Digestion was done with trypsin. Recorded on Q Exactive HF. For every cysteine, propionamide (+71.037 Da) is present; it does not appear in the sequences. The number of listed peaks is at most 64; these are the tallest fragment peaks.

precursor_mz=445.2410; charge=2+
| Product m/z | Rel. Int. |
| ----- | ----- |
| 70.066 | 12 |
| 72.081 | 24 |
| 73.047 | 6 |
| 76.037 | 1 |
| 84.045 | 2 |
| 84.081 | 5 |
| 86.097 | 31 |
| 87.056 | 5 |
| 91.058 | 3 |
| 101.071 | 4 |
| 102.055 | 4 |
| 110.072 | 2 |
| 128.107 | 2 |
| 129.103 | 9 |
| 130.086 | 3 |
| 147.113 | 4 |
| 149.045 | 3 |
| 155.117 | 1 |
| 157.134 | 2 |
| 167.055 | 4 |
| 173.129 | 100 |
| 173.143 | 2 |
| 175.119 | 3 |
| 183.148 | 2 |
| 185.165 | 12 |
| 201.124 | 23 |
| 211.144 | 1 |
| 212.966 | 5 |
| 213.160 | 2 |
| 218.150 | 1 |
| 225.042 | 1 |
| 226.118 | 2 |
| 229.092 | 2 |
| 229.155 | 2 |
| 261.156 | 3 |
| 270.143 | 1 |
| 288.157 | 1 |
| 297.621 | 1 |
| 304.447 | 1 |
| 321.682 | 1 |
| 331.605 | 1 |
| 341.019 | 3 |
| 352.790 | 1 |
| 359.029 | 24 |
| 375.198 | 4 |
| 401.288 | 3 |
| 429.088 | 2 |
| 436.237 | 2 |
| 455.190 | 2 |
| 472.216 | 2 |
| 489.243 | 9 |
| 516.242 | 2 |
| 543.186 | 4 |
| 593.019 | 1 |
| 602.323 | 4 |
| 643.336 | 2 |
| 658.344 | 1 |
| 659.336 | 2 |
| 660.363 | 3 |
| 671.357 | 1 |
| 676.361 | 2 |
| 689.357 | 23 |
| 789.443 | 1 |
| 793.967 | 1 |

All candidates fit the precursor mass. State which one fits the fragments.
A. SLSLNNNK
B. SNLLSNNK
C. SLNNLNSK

(A)

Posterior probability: 0.99
Matched peaks: 84.081 is imm K-NH3, 86.097 is imm L/I, 87.056 is imm N, 129.103 is y1-H2O, 130.086 is y1-NH3, 147.113 is y1, 173.129 is a2, 201.124 is b2, 229.092 is internal-NN, 261.156 is y2, 270.143 is b3-H2O, 288.157 is b3, 375.198 is y3, 436.237 is prec-H2O++, 472.216 is y4-NH3, 489.243 is y4, 602.323 is y5, 689.357 is y6